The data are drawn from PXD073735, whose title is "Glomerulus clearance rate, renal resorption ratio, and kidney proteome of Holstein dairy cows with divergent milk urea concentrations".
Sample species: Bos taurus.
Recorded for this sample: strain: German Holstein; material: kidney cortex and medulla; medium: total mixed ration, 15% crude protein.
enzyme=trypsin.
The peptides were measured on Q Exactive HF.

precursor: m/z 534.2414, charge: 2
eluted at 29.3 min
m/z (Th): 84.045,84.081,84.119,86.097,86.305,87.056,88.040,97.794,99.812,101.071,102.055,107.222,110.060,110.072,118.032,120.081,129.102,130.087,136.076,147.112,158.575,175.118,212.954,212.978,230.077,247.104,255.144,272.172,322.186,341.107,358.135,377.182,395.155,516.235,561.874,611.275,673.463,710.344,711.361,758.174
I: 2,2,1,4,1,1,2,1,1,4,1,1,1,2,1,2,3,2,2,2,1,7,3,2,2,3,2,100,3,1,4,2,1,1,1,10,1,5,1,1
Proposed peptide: DNQVSFSDR (near certain, 99%)
Modified residues: none
Theoretical neutral mass: 1066.4680 Da
Precursor error: +0.3 ppm
Bond coverage: 5 of 8
Species: Bos taurus
Stretches of unproven order: D1-N2, S5-F6, S7-D8
Ion assignments: 84.045 is immonium Q-NH3, 87.056 is immonium N, 88.040 is a(1), 101.071 is immonium Q, 120.081 is immonium F, 175.118 is y(1), 230.077 is b(2), 341.107 is b(3)-NH3, 358.135 is b(3), 377.182 is y(3), 611.275 is y(5), 710.344 is y(6)